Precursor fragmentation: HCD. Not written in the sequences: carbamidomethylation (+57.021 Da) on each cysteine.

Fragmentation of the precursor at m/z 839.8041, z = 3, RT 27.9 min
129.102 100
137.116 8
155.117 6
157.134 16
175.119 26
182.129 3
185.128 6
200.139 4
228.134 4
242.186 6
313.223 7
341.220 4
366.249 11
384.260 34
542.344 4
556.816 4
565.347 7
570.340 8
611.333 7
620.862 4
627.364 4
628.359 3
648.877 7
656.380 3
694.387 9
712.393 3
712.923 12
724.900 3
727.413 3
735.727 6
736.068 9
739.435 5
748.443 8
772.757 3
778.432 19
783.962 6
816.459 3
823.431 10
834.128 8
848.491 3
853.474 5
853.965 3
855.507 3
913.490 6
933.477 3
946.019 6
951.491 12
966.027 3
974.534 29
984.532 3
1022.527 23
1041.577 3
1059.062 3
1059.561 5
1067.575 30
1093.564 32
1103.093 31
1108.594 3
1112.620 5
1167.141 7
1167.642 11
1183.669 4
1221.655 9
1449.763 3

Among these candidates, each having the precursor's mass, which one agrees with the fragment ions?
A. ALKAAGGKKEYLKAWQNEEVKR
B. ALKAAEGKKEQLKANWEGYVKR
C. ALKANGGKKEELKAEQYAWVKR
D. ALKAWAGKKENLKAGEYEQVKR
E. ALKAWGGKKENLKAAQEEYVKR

E, ALKAWGGKKENLKAAQEEYVKR.

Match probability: 0.99
Annotation: b4 at 384.260 | y9 at 1093.564 | y19(2+) at 1103.093 | y18(2+) at 1067.575 | y17(2+) at 974.534 | y1 at 175.119 | y8 at 1022.527 | y20(3+) at 778.432 | a2 at 157.134 | b13(2+) at 712.923 | y7 at 951.491 | b4-18 at 366.249 | y20(2+) isotope at 1167.642 | y6 at 823.431 | y10 at 1221.655 | y5 at 694.387 | y19(3+) isotope at 736.068 | precursor-17(3+) at 834.128 | b5 at 570.340 | b14(2+) at 748.443 | b12(2+) at 648.877 | b3 at 313.223 | y10(2+) at 611.333 | y20(2+) at 1167.141 | y4 at 565.347 | y16(2+) at 946.019 | LK internal at 242.186 | b15(2+) at 783.962 | b2 at 185.128 | y19(3+) at 735.727 | b14-18(2+) at 739.435 | y18-17(2+) isotope at 1059.561 | y14(2+) at 853.474 | b11 at 1183.669 | a5 at 542.344 | KA internal at 200.139 | b6 at 627.364 | NL internal at 228.134 | y17-17(2+) at 966.027 | y12(2+) at 724.900 | y18-17(2+) at 1059.062 | y7-18 at 933.477